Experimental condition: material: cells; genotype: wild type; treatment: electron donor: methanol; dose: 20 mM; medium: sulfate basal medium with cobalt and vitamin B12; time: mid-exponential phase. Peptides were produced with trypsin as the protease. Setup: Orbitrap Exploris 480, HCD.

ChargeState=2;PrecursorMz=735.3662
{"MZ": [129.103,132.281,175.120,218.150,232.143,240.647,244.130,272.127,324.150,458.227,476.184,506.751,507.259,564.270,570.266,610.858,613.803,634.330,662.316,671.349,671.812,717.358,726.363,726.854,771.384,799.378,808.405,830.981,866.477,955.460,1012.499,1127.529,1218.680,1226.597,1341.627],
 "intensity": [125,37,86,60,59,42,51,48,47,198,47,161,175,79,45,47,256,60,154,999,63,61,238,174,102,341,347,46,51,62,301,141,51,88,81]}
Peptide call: KDVDGFHPENVGR (confident, 99%)
Calculated mass: 1468.7059 Da
Precursor error: +8.1 ppm
Cleavages seen: 9 of 12
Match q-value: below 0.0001
Observed mass: 1468.718 Da
Order taken from the database: G5-F6, P8-N10
Fragment annotation: [(175.120, "y1"), (232.143, "y2"), (671.349, "y6"), (808.405, "y7"), (1012.499, "y9"), (506.751, "y9++"), (1127.529, "y10"), (564.270, "y10++"), (1226.597, "y11"), (613.803, "y11++"), (1341.627, "y12"), (244.130, "b2"), (458.227, "b4"), (662.316, "b6"), (799.378, "b7"), (570.266, "b10++"), (771.384, "a7"), (726.363, "prec-H2O++"), (726.854, "prec-NH3++"), (272.127, "int VDG")]